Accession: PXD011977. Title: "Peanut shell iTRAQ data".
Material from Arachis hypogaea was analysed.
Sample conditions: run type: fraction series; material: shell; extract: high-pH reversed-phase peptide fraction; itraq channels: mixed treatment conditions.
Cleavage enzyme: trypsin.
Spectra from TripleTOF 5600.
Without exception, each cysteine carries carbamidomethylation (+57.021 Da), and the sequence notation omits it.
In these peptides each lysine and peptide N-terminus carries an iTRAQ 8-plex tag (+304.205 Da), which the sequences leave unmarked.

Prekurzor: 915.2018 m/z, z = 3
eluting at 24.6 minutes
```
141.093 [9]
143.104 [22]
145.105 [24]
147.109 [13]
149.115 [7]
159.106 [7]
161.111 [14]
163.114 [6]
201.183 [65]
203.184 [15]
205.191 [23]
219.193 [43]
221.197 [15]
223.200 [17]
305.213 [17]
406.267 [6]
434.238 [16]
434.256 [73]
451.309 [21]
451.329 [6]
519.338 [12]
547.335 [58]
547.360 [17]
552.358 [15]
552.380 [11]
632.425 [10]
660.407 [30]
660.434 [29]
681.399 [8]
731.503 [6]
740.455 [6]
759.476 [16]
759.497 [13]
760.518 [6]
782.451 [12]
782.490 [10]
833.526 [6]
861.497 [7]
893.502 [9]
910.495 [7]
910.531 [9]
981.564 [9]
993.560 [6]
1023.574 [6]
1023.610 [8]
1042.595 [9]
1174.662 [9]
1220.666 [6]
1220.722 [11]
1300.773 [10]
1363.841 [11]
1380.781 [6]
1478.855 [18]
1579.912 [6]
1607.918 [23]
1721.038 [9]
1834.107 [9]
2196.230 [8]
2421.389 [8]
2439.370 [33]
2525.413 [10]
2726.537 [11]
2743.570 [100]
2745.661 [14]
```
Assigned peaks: y2 +TK (552.358), y3 +E (681.399), y4 +T (782.451), y5 +Q (910.531), y6 +L (1023.610), y13++ (1042.595), b1 +E (434.256), b2 +L (547.335), b3 +I (660.434), b4 +V (759.497), b7 +GKD (1363.841), b8 +D (1478.855), b9 +E (1607.918), b11 +LL (1834.107), b12++ +Q (981.564), y5-NH3 (893.502), b13-NH3++ (1023.574), a1 (406.267), a2 (519.338), a3 (632.425), a4 (731.503), a9 (1579.912), cleaved tag (305.213)
Candidate sequences:
* ELIVGKDDELLQTETK, almost certain
PTMs: only the fixed ones; Chemical formula: C100[13C]21H207N28[15N]3O39; Matched intensity: 35%; Bonds covered: 12 of 15; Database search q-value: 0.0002; Measured neutral mass: 2742.584 Da